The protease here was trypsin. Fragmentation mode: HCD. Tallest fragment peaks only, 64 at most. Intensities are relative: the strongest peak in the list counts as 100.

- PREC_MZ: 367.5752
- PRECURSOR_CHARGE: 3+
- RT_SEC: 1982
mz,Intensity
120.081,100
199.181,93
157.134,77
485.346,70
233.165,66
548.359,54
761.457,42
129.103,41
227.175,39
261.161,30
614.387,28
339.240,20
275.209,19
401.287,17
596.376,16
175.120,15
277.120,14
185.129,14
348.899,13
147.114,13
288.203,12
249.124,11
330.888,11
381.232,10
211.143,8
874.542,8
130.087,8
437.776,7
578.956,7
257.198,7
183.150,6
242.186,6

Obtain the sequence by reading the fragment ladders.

From precursor m/z 367.5752 and charge 3+, the neutral mass comes to 1099.704 Da.

y-ion ladder, read starting at the C-terminus, from H2O plus a proton (19.018):
y1 147.114: +128.096 = K
y2 275.209: +128.095 = K
y4 485.346: +210.137 = maybe L/I + P; order not shown
y5 614.387: +129.041 = E
y6 761.457: +147.070 = F
y7 874.542: +113.085 = L/I
From the last y ion up to MH+: 226.17 = perhaps L/I + L/I

The steps fix <gap 226.17>LFE<gap 210.137>KK, where a mass stands for residues that they leave open. Any L could be I.

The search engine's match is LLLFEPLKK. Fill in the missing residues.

226.17: LL, 226.168 by calculation
210.137: PL, 210.137 by calculation
The whole peptide comes to 1099.701 Da, against 1099.704 measured.

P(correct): 0.99
Peak annotations: imm F = 120.081 | y1-18 = 129.103 | y1-17 = 130.087 | y1 = 147.114 | int(PL-28) = 183.150 | a2 = 199.181 | int(PL) = 211.143 | b2 = 227.175 | int(LF-28) = 233.165 | int(LK) = 242.186 | int(FE-28) = 249.124 | y2-18 = 257.198 | int(LF) = 261.161 | y2 = 275.209 | int(FE) = 277.120 | int(PLK) = 339.240 | y6^2+ = 381.232 | y7^2+ = 437.776 | y4 = 485.346 | y5-18 = 596.376 | y5 = 614.387 | y6 = 761.457 | y7 = 874.542